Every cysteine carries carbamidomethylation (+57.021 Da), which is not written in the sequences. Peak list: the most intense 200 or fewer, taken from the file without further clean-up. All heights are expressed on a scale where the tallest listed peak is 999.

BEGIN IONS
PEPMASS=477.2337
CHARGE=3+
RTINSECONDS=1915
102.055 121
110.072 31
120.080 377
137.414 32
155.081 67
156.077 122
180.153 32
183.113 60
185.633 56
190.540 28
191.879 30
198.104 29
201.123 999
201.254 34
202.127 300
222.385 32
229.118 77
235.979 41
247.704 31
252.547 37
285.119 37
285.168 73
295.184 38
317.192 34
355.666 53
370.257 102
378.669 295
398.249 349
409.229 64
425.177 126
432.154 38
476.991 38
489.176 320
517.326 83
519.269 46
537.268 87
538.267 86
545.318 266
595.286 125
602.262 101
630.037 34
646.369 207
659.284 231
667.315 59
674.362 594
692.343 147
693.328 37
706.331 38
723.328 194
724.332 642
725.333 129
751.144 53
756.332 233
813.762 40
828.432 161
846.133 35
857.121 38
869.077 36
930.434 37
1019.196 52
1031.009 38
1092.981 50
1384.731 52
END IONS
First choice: RQIFEPGLGM(+15.99)EH [0.99]
Modified residues: oxidation on M10
Monoisotopic mass: 1428.6820 Da
Matched intensity: 51%
Peak assignments: 674.362 b5 | 120.080 imm(F) | 398.249 b3 | 489.176 y4 | 378.669 y7^2+ | 545.318 b4 | 756.332 y7 | 659.284 y6 | 646.369 a5 | 828.432 b7 | 425.177 y4-64 | 595.286 y6-64 | 156.077 y1 | 102.055 imm(E) | 370.257 a3 | 602.262 y5 | 517.326 a4 | 285.168 b2 | 155.081 int(PG) | 432.154 y3 | 285.119 y2 | 110.072 imm(H)

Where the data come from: Taxon: Homo sapiens. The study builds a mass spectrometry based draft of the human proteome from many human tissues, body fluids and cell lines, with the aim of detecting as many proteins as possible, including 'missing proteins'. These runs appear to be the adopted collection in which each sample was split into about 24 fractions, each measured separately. The fragmentation method was HCD.